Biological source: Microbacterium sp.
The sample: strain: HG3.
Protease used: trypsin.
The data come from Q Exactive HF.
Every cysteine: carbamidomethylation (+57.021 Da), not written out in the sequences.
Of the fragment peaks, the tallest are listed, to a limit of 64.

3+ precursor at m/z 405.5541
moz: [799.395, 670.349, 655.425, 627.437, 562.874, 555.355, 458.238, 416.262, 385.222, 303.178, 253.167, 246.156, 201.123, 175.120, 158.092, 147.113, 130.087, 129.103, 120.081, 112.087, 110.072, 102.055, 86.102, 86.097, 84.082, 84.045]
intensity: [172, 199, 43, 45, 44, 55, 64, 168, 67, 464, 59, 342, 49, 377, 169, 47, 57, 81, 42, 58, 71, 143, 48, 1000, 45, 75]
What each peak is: y1 +R 175.120, y2 +A 246.156, y3 +G 303.178, y4 +L 416.262, b3 +LRD 385.222, b6 +LGD 670.349, b7 +E 799.395, y1-NH3 158.092, b2-NH3 253.167, imm(E-H2O) 84.045, imm(L/I) 86.097, imm(E) 102.055, imm(R-NH3) 112.087
Best hit: LRDLGDELGAR
Estimated probability: 0.99
Other contenders: nothing close
Elemental formula: C50H87N17O18
Error: -0.8 ppm
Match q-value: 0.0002
Observed mass: 1213.640 Da